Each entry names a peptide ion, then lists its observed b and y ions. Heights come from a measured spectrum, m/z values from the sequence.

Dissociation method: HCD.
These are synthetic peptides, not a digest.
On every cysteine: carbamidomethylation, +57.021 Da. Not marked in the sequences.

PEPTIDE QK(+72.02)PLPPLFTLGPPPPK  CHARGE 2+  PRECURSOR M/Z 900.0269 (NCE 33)
147.1128 | 9% [y1]
244.1656 | 10% [y2]
329.1819 | 67% [b2]
341.2183 | 26% [y3]
426.2347 | 17% [b3]
438.2711 | 25% [y4]
477.2764 | 14% [y9++]
535.3239 | 52% [y5]
539.3188 | 52% [b4]
582.3448 | 7% [y11++]
592.3453 | 33% [y6]
630.8712 | 84% [y12++]
705.4294 | 9% [y7]
806.4771 | 10% [y8]
953.5455 | 8% [y9]
1163.6823 | 26% [y11]
1260.7351 | 100% [y12]
1470.8719 | 89% [y14]

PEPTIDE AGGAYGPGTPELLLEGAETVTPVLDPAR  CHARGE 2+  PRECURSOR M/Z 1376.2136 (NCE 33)
175.1190 | 12% [y1]
186.0873 | 3% [b3]
257.1244 | 5% [b4]
343.2088 | 100% [y3]
420.1878 | 2% [b5]
458.2358 | 7% [y4]
477.2092 | 5% [b6]
571.3198 | 3% [y5]
732.3311 | 8% [b9]
767.4410 | 24% [y7]
868.4887 | 16% [y8]
967.5571 | 7% [y9]
1068.6047 | 11% [y10]
1138.1127 | 4% [y22++]
1197.6473 | 8% [y11]
1268.6844 | 6% [y12]
1325.7059 | 31% [y13]
1454.7485 | 18% [y14]
1567.8326 | 17% [y15]
1680.9166 | 10% [y16]
1794.0007 | 5% [y17]

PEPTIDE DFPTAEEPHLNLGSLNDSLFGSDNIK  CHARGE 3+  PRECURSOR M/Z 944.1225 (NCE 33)
147.1128 | 28% [y1]
260.1969 | 26% [y2]
263.1026 | 15% [b2]
360.1554 | 8% [b3]
374.2398 | 19% [y3]
489.2667 | 15% [y4]
576.2988 | 13% [y5]
633.3203 | 68% [y6]
780.3887 | 100% [y7]
847.4232 | 16% [y16++]
893.4727 | 29% [y8]
972.4947 | 8% [y18++]
980.5048 | 47% [y9]
1021.0211 | 38% [y19++]
1095.5317 | 26% [y10]
1185.5823 | 17% [y22++]
1209.5746 | 38% [y11]
1236.1061 | 8% [y23++]
1284.6324 | 17% [y24++]
1322.6587 | 25% [y12]
1466.7122 | 28% [y14]
1579.7963 | 16% [y15]
1693.8391 | 19% [y16]

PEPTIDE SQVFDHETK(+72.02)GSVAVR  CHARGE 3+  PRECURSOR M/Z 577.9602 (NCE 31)
175.1190 | 66% [y1]
216.0979 | 100% [b2]
274.1874 | 5% [y2]
294.6768 | 5% [y6++]
315.1663 | 12% [b3]
345.2245 | 21% [y3]
422.1852 | 5% [b7++]
444.2929 | 2% [y4]
462.2347 | 10% [b4]
509.7800 | 4% [y9++]
531.3250 | 8% [y5]
588.3464 | 43% [y6]
635.8229 | 22% [y11++]
709.3572 | 41% [y12++]
714.3206 | 6% [b6]
758.8914 | 63% [y13++]
788.4625 | 25% [y7]
889.5101 | 31% [y8]
944.4108 | 7% [b8]
1018.5527 | 9% [y9]

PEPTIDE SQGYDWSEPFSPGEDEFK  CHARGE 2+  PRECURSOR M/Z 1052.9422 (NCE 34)
147.1128 | 6% [y1]
216.0979 | 37% [b2]
273.1194 | 28% [b3]
294.1812 | 11% [y2]
423.2238 | 4% [y3]
436.1827 | 6% [b4]
538.2507 | 14% [y4]
551.2096 | 7% [b5]
667.2933 | 5% [y5]
724.3148 | 9% [y6]
821.3676 | 100% [y7]
824.3210 | 4% [b7]
908.3996 | 41% [y8]
1055.4680 | 8% [y9]
1152.5208 | 77% [y10]
1281.5634 | 5% [y11]
1368.5955 | 18% [y12]
1554.6747 | 5% [y13]
1669.7017 | 5% [y14]

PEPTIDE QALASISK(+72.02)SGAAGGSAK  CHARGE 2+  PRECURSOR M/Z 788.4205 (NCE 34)
147.1128 | 24% [y1]
200.1030 | 41% [b2]
218.1499 | 5% [y2]
305.1819 | 5% [y3]
313.1870 | 46% [b3]
362.2034 | 7% [y4]
384.2242 | 5% [b4]
419.2249 | 24% [y5]
453.2380 | 7% [y10++]
471.2562 | 7% [b5]
490.2620 | 22% [y6]
561.2991 | 9% [y7]
618.3206 | 28% [y8]
705.3526 | 49% [y9]
724.3912 | 4% [y16++]
905.4687 | 20% [y10]
992.5007 | 100% [y11]
1105.5848 | 29% [y12]
1192.6168 | 58% [y13]
1263.6539 | 47% [y14]
1376.7380 | 16% [y15]

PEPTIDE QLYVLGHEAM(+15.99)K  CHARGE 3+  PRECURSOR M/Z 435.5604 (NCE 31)
147.1128 | 50% [y1]
242.1499 | 13% [b2]
294.1482 | 8% [y2]
316.1471 | 36% [y5++]
344.6578 | 71% [y6++]
365.1853 | 16% [y3]
401.1998 | 100% [y7++]
405.2133 | 7% [b3]
406.2267 | 6% [b7++]
450.7340 | 54% [y8++]
494.2279 | 23% [y4]
506.2665 | 1% [b9++]
532.2657 | 13% [y9++]
579.7842 | 4% [b10++]
617.3657 | 1% [b5]
631.2868 | 26% [y5]
688.3083 | 47% [y6]
801.3923 | 24% [y7]
900.4608 | 1% [y8]

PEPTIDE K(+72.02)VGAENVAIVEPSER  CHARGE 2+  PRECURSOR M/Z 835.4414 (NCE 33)
175.1190 | 32% [y1]
300.1918 | 26% [b2]
304.1616 | 2% [y2]
357.2133 | 29% [b3]
391.1936 | 3% [y3]
421.2243 | 2% [b8++]
428.2504 | 10% [b4]
488.2463 | 84% [y4]
557.2930 | 6% [b5]
557.2986 | 6% [y10++]
617.2889 | 35% [y5]
671.3359 | 10% [b6]
716.3574 | 49% [y6]
770.4043 | 6% [b7]
829.4414 | 35% [y7]
841.4414 | 4% [b8]
900.4785 | 100% [y8]
999.5469 | 24% [y9]
1113.5898 | 37% [y10]
1242.6324 | 31% [y11]
1313.6696 | 11% [y12]
1370.6910 | 92% [y13]
1469.7594 | 10% [y14]

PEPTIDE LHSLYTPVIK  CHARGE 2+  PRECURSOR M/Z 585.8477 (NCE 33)
147.1128 | 28% [y1]
251.1503 | 100% [b2]
260.1969 | 23% [y2]
338.1823 | 16% [b3]
359.2653 | 3% [y3]
406.7187 | 3% [b7++]
451.2664 | 3% [b4]
456.3181 | 49% [y4]
529.3057 | 29% [y9++]
557.3657 | 11% [y5]
614.3297 | 5% [b5]
715.3774 | 13% [b6]
720.4291 | 11% [y6]
833.5131 | 17% [y7]
911.4985 | 11% [b8]
920.5452 | 80% [y8]
1057.6040 | 2% [y9]

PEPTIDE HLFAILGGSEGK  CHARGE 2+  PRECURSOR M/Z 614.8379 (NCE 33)
147.1128 | 9% [y1]
204.1343 | 21% [y2]
251.1503 | 100% [b2]
333.1768 | 6% [y3]
376.7263 | 1% [b7++]
398.2187 | 13% [b3]
420.2089 | 9% [y4]
469.2558 | 15% [b4]
477.2303 | 13% [y5]
534.2518 | 40% [y6]
582.3398 | 14% [b5]
647.3359 | 35% [y7]
695.4239 | 6% [b6]
752.4454 | 1% [b7]
760.4199 | 18% [y8]
809.4669 | 2% [b8]
831.4570 | 28% [y9]
896.4988 | 2% [b9]
978.5255 | 98% [y10]
1025.5415 | 4% [b10]
1082.5629 | 1% [b11]
1091.6095 | 24% [y11]

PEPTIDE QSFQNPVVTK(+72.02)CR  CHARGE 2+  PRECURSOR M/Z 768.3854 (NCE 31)
175.1190 | 100% [y1]
216.0979 | 49% [b2]
363.1663 | 40% [b3]
491.2249 | 15% [b4]
801.3890 | 1% [b7]
931.5030 | 7% [y7]
1001.5051 | 3% [b9]
1320.6729 | 4% [y10]

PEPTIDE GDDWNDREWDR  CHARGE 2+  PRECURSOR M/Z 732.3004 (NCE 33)
173.0557 | 7% [b2]
175.1190 | 100% [y1]
288.0826 | 8% [b3]
290.1459 | 20% [y2]
381.1881 | 50% [y5++]
438.7016 | 3% [y6++]
474.1619 | 3% [b4]
476.2252 | 17% [y3]
495.7230 | 3% [y7++]
588.7627 | 96% [y8++]
605.2678 | 10% [y4]
646.2762 | 73% [y9++]
703.2318 | 2% [b6]
761.3689 | 2% [y5]
988.3755 | 7% [b8]
1174.4548 | 3% [b9]
1289.4818 | 31% [b10]

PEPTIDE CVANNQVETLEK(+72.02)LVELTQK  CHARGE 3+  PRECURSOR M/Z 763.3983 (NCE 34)
147.1128 | 33% [y1]
275.1714 | 25% [y2]
376.2191 | 71% [y3]
489.3031 | 51% [y4]
515.8108 | 5% [y8++]
618.3457 | 80% [y5]
717.4141 | 100% [y6]
830.4982 | 69% [y7]
1030.6143 | 47% [y8]
1159.6569 | 38% [y9]
1272.7410 | 8% [y10]
1373.7886 | 12% [y11]
1502.8312 | 15% [y12]

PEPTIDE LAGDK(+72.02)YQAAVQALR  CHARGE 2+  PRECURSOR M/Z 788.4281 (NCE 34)
175.1190 | 21% [y1]
185.1284 | 16% [b2]
242.1499 | 8% [b3]
288.2030 | 8% [y2]
357.1768 | 12% [b4]
359.2401 | 12% [y3]
487.2987 | 25% [y4]
557.2930 | 7% [b5]
586.3671 | 22% [y5]
610.3433 | 1% [y10++]
657.4042 | 44% [y6]
720.3563 | 4% [b6]
728.4413 | 70% [y7]
731.8860 | 1% [y13++]
848.4149 | 4% [b7]
856.4999 | 96% [y8]
919.4520 | 2% [b8]
1019.5632 | 100% [y9]
1089.5575 | 1% [b10]
1219.6793 | 24% [y10]
1334.7063 | 7% [y11]
1391.7278 | 25% [y12]
1462.7649 | 5% [y13]